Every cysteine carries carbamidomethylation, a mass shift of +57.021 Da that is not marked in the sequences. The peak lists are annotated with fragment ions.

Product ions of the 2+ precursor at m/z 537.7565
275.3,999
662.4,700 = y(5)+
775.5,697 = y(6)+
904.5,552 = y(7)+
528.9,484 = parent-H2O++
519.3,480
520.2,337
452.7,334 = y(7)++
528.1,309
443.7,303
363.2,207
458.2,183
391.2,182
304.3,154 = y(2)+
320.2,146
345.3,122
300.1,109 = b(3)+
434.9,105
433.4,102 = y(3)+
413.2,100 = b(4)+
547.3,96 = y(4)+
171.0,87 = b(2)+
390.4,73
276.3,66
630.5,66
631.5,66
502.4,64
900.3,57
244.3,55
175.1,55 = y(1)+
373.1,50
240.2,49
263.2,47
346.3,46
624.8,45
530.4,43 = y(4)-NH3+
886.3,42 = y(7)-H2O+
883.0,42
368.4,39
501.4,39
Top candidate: GIELDNEER
Confidence: high
Mods: none; Share of listed intensity explained: 46%; Neutral mass: 1073.498 Da; Order not fixed by the main ion series: G1-I2

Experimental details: The specimen is from Verticillium longisporum. The protease here was trypsin. Peptides were fragmented with CID and the spectra were recorded on LTQ Orbitrap Velos. Expect fragment mass errors of up to 0.5 m/z.